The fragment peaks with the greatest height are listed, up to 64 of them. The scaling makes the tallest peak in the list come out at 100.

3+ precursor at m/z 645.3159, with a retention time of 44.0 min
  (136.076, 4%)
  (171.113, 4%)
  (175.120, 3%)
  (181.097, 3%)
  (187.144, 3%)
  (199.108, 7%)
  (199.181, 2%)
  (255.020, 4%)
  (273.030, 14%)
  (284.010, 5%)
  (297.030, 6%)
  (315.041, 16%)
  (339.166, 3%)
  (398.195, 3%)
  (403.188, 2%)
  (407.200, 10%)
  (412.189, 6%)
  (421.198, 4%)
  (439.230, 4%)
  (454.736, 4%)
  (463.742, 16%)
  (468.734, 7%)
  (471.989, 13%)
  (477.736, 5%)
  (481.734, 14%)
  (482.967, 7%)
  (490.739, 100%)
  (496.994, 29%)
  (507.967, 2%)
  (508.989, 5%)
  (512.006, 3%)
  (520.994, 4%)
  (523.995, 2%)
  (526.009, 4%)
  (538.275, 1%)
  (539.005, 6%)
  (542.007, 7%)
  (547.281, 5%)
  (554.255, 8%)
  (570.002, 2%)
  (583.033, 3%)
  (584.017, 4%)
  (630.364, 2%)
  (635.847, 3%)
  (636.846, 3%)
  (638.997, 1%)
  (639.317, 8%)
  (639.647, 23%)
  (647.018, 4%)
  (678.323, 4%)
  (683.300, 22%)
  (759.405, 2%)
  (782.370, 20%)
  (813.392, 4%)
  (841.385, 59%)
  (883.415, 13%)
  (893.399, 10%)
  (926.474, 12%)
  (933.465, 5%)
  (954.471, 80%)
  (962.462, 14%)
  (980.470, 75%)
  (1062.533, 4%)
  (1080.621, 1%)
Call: GTFRESYIPTVEDTYR [99%]
Modifications: none
Theoretical neutral mass: 1932.9218 Da
Mass error: +2.1 ppm
Share of listed intensity explained: 67%
Bonds covered: 9 of 15
Neutral mass: 1932.926 Da
Ions assigned: 136.08 = Imm-Y; 171.11 = int(PT-CO); 175.12 = y1+; 181.10 = int(PT-H2O); 199.11 = int(PT); 412.19 = b7-H2O++; 421.20 = b7++; 439.23 = y3+; 468.73 = b8-H2O++; 477.74 = b8++; 481.73 = y8-H2O++; 490.74 = y8++; 538.28 = y9-H2O++; 547.28 = y9++; 554.26 = y4+; 639.32 = parent-H2O+++; 678.32 = b6+; 683.30 = y5+; 782.37 = y6+; 813.39 = a7+; 841.39 = b7+; 883.42 = y7+; 926.47 = a8+; 954.47 = b8+; 962.46 = y8-H2O+; 980.47 = y8+

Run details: The sample material stems from Homo sapiens. Cleavage enzyme: trypsin. The data were collected using HCD fragmentation.